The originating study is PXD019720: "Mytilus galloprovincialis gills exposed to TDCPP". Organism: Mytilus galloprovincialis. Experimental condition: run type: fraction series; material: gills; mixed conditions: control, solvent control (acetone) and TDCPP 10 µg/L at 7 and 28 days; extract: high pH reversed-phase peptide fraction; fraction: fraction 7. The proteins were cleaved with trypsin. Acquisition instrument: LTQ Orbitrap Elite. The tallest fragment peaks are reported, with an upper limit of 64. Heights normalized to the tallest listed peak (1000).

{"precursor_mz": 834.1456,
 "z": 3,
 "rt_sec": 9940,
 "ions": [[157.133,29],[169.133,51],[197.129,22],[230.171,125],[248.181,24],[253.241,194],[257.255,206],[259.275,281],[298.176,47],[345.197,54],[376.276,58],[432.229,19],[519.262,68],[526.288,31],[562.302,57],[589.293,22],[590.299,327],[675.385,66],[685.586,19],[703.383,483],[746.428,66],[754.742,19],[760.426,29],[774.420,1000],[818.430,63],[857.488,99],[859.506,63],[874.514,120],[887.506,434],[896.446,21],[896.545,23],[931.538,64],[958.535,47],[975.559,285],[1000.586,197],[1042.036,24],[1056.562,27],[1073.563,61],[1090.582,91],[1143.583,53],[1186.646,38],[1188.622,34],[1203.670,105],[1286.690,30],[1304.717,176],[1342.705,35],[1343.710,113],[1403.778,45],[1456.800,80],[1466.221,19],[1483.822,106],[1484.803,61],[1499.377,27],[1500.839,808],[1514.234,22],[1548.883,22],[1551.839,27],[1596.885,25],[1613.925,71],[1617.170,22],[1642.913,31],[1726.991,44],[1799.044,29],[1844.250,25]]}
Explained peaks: internal PV-28 at 169.133, internal PV at 197.129, tag ion at 230.171, internal PVT at 298.176, b1 at 345.197, y1 at 376.276, b2 at 432.229, b3 at 519.262, internal PVTLD at 526.288, a4 at 562.302, b4 at 590.299, a5 at 675.385, b5 at 703.383, a6 at 746.428, y4-17 at 760.426, b6 at 774.420, y5-17 at 857.488, a7 at 859.506, y5 at 874.514, b7 at 887.506, y6-17 at 958.535, y6 at 975.559, b8 at 1000.586, y7-17 at 1073.563, y7 at 1090.582, y8-17 at 1186.646, y8 at 1203.670, y9 at 1304.717, y10 at 1403.778, y11-17 at 1483.822, y11 at 1500.839, y12-17 at 1596.885, y12 at 1613.925
Proposed peptide: [TMT6plex]-DSSALAILPVTLDTPMNRK[TMT6plex] (99%)
Calculated monoisotopic mass: 2499.4136 Da; Precursor mass error: +0.5 ppm; Intensity explained: 76%; Cleavages seen: 15 of 18; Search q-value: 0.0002; Protein: Dihydropteridine reductase (MGAL_10B048797, A0A8B6E8V1); Residues: 168-186; Protein's organism: Mytilus galloprovincialis; Observed mass: 2499.415 Da